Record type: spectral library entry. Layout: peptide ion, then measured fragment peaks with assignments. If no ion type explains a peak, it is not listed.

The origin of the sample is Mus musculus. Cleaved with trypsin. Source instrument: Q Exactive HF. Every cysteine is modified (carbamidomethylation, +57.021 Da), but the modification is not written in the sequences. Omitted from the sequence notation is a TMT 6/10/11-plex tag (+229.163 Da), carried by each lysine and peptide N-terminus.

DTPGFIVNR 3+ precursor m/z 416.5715
[112.088,85] = imm. R-NH3
[120.081,1000] = imm. F
[158.093,164] = y1-NH3
[175.119,599] = y1
[230.171,545] = whole tag
[272.136,171] = y2-NH3
[289.163,140] = y2
[345.198,316] = b1
[371.204,53] = y3-NH3
[388.231,542] = y3
[418.251,249] = a2
[428.234,42] = b2-H2O
[446.246,501] = b2
[501.315,251] = y4
[515.299,45] = a3
[572.326,105] = a4
[600.320,551] = b4
[648.384,60] = y5
[705.402,65] = y6
[719.394,215] = a5
[747.390,87] = b5
Confidence: confident

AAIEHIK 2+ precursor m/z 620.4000
[102.056,44] = imm. E
[110.072,223] = imm. H
[230.170,1000] = whole tag
[273.213,127] = a1
[301.208,175] = b1
[344.249,66] = a2
[372.245,220] = b2
[376.276,395] = y1
[457.333,43] = a3
[485.329,103] = b3
[489.360,161] = y2
[586.379,39] = a4
[614.372,277] = b4
[626.420,108] = y3
[723.437,69] = a5
[751.431,175] = b5
[755.466,45] = y4
Confidence: confident

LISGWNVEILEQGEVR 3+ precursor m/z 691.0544
[101.071,78] = imm. Q
[102.056,150] = imm. E
[112.087,61] = imm. R-NH3
[158.092,141] = y1-NH3
[159.092,779] = imm. W
[175.119,532] = y1
[187.071,79] = internal GE
[201.124,67] = internal IS
[215.139,223] = internal EI-CO
[229.119,162] = internal VE
[230.170,511] = whole tag
[240.098,124] = internal EQ-H2O
[243.134,183] = internal EI
[244.108,90] = internal GW
[257.161,108] = y2-NH3
[258.108,59] = internal EQ
[274.188,543] = y2
[297.119,91] = internal EQG-H2O
[301.130,72] = internal WN
[315.130,120] = internal EQG
[315.260,173] = a1
[343.254,498] = b1
[456.339,506] = b2
[460.251,267] = y4
[525.361,68] = b3-H2O
[543.371,418] = b3
[570.300,91] = y5-H2O
[571.283,138] = y5-NH3
[582.381,139] = b4-H2O
[588.311,428] = y5
[600.393,1000] = b4
[634.340,75] = y11-H2O^2
[699.342,98] = y6-H2O
[717.354,445] = y6
[758.478,337] = a5
[786.473,508] = b5
[830.438,547] = y7
[872.522,150] = a6
[900.516,942] = b6
[943.522,404] = y8
[999.586,149] = b7
[1054.552,81] = y9-H2O
[1072.564,302] = y9
[1128.631,215] = b8
Confidence: confident

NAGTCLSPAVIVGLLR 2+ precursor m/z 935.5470
[175.119,356] = y1
[230.171,1000] = whole tag
[256.129,115] = internal SPA
[268.167,149] = internal PAV
[270.182,80] = internal IVG
[316.219,179] = a1
[344.214,443] = b1
[381.250,77] = internal PAVI
[387.256,164] = a2
[415.252,186] = b2
[472.272,151] = b3
[545.326,110] = a4
[557.379,74] = y5
[573.321,132] = b4
[670.461,65] = y6
[705.355,164] = a5
[733.353,205] = b5
[818.442,84] = a6
[846.437,205] = b6
[915.456,113] = b7-H2O
[927.029,78] = precursor-NH3^2
[933.467,355] = b7
[937.622,255] = y9
[1024.654,159] = y10
[1101.561,136] = b9
[1137.736,112] = y11
[1200.625,80] = b10
[1297.772,142] = y12
[1455.839,116] = y14
[1526.876,149] = y15
Confidence: confident

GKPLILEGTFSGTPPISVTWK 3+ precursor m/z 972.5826
[120.081,271] = imm. F
[167.118,79] = internal PP-CO
[183.149,299] = internal PL-CO
[195.113,103] = internal PP
[211.144,198] = internal PL
[230.170,900] = whole tag
[280.166,106] = internal PIS-H2O
[298.177,156] = internal PIS
[308.197,194] = internal PPI
[322.728,82] = b2^2
[376.276,714] = y1
[395.229,246] = internal PPIS
[427.797,467] = b4^2
[484.340,770] = b5^2
[494.299,115] = internal PPISV
[530.324,86] = y7^2
[540.882,470] = b6^2
[562.356,676] = y2
[578.851,583] = y8^2
[595.345,68] = internal PPISVT
[605.403,578] = b7^2
[616.456,225] = a2
[633.914,610] = b8^2
[644.451,564] = b2
[663.403,1000] = y3
[675.432,440] = b9-H2O^2
[684.438,550] = b9^2
[748.967,125] = b10-H2O^2
[757.972,123] = b10^2
[762.473,295] = y4
[792.483,130] = b11-H2O^2
[801.488,129] = b11^2
[820.995,136] = b12-H2O^2
[826.593,176] = a4
[830.000,89] = b12^2
[849.505,840] = y5
[854.588,361] = b4
[871.521,59] = b13-H2O^2
[939.678,196] = a5
[962.589,179] = y6
[967.672,381] = b5
[1059.642,485] = y7
[1080.757,203] = b6
[1138.686,67] = y8-H2O
[1156.695,623] = y8
[1209.800,189] = b7
[1266.821,79] = b8
[1367.869,88] = b9
Confidence: confident